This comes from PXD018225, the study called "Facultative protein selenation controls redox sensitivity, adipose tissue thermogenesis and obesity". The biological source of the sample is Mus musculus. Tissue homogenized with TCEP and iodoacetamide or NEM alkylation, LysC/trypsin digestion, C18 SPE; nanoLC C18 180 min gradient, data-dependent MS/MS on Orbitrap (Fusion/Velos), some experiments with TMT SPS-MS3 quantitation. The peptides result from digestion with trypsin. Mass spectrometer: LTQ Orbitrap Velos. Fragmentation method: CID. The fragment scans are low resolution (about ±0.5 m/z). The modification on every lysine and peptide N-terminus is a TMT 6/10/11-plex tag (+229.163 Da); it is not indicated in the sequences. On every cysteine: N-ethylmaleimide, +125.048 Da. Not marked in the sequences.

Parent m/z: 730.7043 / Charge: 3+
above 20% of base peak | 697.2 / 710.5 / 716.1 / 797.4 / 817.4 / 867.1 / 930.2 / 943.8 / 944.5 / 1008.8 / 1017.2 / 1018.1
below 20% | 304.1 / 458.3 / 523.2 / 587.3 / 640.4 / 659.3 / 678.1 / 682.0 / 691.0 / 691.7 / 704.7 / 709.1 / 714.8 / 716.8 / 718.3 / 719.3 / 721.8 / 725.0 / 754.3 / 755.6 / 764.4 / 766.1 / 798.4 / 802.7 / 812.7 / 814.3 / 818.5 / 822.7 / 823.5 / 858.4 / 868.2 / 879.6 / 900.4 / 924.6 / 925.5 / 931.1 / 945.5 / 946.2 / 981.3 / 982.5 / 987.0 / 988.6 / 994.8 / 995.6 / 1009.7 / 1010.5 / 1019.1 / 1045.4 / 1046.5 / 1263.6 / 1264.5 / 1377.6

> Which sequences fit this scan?
1. IDEMVCFALPQREER - confident, 99%

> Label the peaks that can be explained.
y2+ 304.1, y6+ 814.3, y12++ 802.7, y13++ 867.1, y14++ 924.6, b2+ 458.3, b3+ 587.3, b4+ 718.3, b5+ 817.4, b6+ 1045.4, b8+ 1263.6, b12++ 879.6, b13++ 944.5, b14++ 1008.8, y6-NH3+ 797.4, y6-NH3+ isotope 798.4, b5+ isotope 818.5, b6+ isotope 1046.5

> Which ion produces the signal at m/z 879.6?
The peak at m/z 879.6 is b12++: the first 12 residues (IDEMVCFALPQR), charge 2+.

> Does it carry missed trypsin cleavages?
Uncut after R12; total 1.

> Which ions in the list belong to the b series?
b2, b3, b4, b5, b6, b8, b12, b13 and b14.